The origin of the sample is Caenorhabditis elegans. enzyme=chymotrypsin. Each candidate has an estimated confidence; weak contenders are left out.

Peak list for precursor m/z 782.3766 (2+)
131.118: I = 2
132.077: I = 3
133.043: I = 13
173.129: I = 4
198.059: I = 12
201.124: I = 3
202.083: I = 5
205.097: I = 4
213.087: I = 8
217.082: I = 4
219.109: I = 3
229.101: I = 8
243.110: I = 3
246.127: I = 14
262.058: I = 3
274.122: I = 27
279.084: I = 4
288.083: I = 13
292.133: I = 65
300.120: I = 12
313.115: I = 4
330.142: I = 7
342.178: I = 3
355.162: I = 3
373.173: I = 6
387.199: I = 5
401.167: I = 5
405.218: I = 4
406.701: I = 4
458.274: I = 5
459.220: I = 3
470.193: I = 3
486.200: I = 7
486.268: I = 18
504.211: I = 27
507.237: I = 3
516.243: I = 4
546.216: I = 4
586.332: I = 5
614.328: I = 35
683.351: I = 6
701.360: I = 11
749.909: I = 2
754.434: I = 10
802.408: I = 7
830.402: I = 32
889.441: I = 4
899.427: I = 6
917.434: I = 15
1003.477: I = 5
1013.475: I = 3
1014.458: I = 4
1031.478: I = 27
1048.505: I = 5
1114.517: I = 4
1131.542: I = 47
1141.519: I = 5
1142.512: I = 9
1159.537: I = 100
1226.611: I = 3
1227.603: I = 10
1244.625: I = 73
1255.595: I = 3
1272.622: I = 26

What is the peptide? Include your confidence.
RETVQSESNQIC[Carbamidomethyl]L
Posterior probability: 0.99

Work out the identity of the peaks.
292.133 y2 +C[Carbamidomethyl]L; 405.218 y3 +I; 387.199 b3 +RET; 486.268 b4 +V; 614.328 b5 +Q; 701.360 b6 +S; 830.402 b7 +E; 917.434 b8 +S; 459.220 b8 2+; 1031.478 b9 +N; 516.243 b9 2+; 1159.537 b10 +Q; 1272.622 b11 +I; 274.122 y2-H2O; 683.351 b6-H2O; 342.178 b6-H2O 2+; 406.701 b7-H2O 2+; 899.427 b8-H2O; 1013.475 b9-H2O; 1014.458 b9-NH3; 507.237 b9-H2O 2+; 1141.519 b10-H2O; 1142.512 b10-NH3; 1255.595 b11-NH3; 458.274 a4; 586.332 a5; 802.408 a7; 889.441 a8; 1003.477 a9; 1131.542 a10; 1244.625 a11; 173.129 internal TV-CO; 201.124 internal TV; 202.083 internal SN; 217.082 internal SE; 243.110 internal NQ; 330.142 internal SNQ; 133.043 Imm-C(cam)

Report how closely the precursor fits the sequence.
Calc. m/z 782.3752, error +1.8 ppm.

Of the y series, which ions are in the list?
y2 and y3.

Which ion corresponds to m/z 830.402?
The peak at m/z 830.402 belongs to b7, i.e. the first 7 residues (RETVQSE), charge 1+.